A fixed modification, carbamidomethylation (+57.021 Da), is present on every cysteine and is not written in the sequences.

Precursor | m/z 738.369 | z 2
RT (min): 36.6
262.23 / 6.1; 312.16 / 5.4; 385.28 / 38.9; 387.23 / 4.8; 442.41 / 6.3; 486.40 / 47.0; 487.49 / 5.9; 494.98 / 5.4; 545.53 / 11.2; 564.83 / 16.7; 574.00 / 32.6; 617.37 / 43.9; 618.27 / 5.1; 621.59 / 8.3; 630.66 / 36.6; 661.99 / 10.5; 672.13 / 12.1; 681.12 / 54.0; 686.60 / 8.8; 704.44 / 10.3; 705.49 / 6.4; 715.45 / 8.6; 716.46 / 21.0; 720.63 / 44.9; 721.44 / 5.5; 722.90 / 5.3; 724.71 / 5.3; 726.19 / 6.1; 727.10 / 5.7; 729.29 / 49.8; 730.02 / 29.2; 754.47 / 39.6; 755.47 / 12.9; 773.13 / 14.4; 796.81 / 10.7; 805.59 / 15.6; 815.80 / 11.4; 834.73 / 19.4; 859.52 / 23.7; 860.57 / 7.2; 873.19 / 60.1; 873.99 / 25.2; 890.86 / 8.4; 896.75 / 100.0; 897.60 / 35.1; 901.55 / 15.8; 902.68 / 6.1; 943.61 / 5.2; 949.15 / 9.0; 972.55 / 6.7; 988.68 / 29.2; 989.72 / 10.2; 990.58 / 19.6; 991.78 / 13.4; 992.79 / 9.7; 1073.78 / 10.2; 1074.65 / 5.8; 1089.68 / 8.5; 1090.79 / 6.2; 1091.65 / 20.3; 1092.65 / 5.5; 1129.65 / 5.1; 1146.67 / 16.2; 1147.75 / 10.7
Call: DTLGTSFHMTPLR, probability 99%
Mods: none | Chemical formula: C64H102N18O20S | Matched intensity: 55% | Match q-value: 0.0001 | Organism: Trypanosoma brucei | Stretches of unproven order: P11-R13
Marked peaks: y12^2 at 681.12; prec-18^2 at 729.29; y4 at 486.40; y5 at 617.37; y6 at 754.47; y3 at 385.28; y11^2 at 630.66; y10^2 at 574.00; y8 at 988.68; b8 at 859.52; b10 at 1091.65; b9 at 990.58; y10 at 1146.67; y7 at 901.55; b9 M+1 at 991.78; y6 M+1 at 755.47; y12-18^2 at 672.13; y9^2 at 545.53; y10 M+1 at 1147.75; b7-18 at 704.44; y8 M+1 at 989.72; y9 at 1089.68; y11-18^2 at 621.59; b8 M+1 at 860.57; b9-18 at 972.55; y7-18^2 at 442.41; y9 M+1 at 1090.79; y7 M+1 at 902.68; y4 M+1 at 487.49; b10 M+1 at 1092.65; y8^2 at 494.98; b3-18 at 312.16; y10-17 at 1129.65; y5 M+1 at 618.27; b4 at 387.23

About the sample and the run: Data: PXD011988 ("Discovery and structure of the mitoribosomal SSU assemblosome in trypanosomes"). The origin of the sample is Trypanosoma brucei brucei TREU927. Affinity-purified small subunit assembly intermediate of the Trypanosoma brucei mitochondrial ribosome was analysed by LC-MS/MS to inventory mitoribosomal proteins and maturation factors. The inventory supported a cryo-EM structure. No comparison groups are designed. Recorded for this sample: strain: TREU927; material: affinity-purified mitoribosomal small subunit assembly intermediate. Digestion protease: trypsin. The measurements were made on LTQ Orbitrap Elite. Fragment tolerance: 0.5 m/z.